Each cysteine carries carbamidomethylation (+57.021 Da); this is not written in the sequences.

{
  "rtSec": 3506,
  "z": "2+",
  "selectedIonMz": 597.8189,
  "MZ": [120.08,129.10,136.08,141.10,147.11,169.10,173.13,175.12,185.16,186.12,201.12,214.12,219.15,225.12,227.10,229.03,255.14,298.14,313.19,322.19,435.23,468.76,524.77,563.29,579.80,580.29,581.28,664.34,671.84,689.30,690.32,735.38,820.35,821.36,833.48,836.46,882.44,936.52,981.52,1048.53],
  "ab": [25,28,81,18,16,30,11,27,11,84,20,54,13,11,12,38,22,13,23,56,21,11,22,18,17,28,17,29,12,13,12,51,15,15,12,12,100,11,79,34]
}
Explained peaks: 175.12: y1 | 435.23: y3 | 563.29: y5 | 664.34: y6 | 735.38: y7 | 882.44: y8 | 981.52: y9 | 214.12: b2 | 313.19: b3 | 255.14: y2-17 | 186.12: a2 | 120.08: immonium F | 136.08: immonium Y
Sequence: NVVFATGAYPR
Assignment confidence: 0.99
Could also be: n/a
Mass error: +3.3 ppm
Intensity explained: 55%
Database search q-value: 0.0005
From protein: Gamma-aminobutyric acid receptor subunit beta-3 (GABRB3, P28472)
Protein positions: 222-232

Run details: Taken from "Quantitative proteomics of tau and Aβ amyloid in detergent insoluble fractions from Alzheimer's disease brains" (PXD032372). organism=Homo sapiens. The digest was prepared with trypsin. The fragmentation method was HCD, and the measurements were made on Orbitrap Eclipse.